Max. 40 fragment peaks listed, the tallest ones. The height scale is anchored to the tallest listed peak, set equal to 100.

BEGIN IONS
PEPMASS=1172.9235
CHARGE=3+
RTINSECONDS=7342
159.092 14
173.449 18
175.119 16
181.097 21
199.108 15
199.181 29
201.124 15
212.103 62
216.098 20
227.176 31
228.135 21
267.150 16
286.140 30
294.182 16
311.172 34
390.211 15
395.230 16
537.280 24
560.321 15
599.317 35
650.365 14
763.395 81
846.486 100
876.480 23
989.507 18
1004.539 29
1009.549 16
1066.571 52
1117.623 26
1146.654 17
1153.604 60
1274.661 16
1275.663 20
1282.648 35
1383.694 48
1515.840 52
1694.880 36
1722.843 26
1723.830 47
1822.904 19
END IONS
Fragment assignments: y1 175.12, y4 390.21, y5 537.28, y6 650.37, y8 846.49, y9 1009.55, y10 1066.57, y11 1153.60, y12 1282.65, y13 1383.69, y16 1694.88, b2 227.18, b11 1275.66, b15 1723.83, b16 1822.90, a2 199.18, PT-H2O internal 181.10, PT internal 199.11, GSA internal 216.10
Peptide candidates:
  LLASFTEN[Deamidated]RLEGFEDVPTLTESGYPVIFGSAR	75%

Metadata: The specimen is from Fusobacterium nucleatum subsp. nucleatum ATCC 23726. Conditions of this sample: strain: ATCC 23726; material: cells; genome: NZ_CP028109.1. Protease: trypsin. Acquisition details: instrument Orbitrap Fusion, fragmentation HCD.